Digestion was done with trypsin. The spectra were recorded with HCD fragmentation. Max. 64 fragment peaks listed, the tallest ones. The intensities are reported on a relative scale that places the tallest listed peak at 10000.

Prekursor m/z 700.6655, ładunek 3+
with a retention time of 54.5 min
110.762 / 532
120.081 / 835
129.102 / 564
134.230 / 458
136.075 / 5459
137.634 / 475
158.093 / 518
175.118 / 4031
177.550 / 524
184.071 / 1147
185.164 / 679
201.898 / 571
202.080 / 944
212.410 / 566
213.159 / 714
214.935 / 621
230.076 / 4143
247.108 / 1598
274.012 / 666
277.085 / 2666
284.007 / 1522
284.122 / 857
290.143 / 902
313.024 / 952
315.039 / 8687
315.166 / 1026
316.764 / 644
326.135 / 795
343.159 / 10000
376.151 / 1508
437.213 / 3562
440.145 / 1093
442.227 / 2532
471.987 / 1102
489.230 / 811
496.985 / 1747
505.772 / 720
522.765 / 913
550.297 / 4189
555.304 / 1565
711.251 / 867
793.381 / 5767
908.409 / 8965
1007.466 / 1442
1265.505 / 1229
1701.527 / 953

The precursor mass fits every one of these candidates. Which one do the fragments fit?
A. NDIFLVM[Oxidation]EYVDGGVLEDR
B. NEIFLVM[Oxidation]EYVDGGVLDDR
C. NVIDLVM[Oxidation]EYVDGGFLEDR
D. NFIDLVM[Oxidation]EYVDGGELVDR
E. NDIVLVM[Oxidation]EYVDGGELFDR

The answer is E, NDIVLVM[Oxidation]EYVDGGELFDR. The b and y ion matches total 4 for A, 2 for B, 7 for C, 2 for D and 11 for E.

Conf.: 99%
Peaks accounted for: 120.081 is imm F; 136.075 is imm Y; 158.093 is y1-NH3; 175.118 is y1; 185.164 is IV-CO internal; 202.080 is a2; 213.159 is IV internal; 230.076 is b2; 247.108 is VM[Oxidation] internal; 277.085 is M[Oxidation]E internal; 290.143 is y2; 315.166 is a3; 326.135 is b3-NH3; 343.159 is b3; 376.151 is VM[Oxidation]E internal; 437.213 is y3; 440.145 is M[Oxidation]EY internal; 442.227 is b4; 550.297 is y4; 555.304 is b5; 793.381 is y7; 908.409 is y8; 1007.466 is y9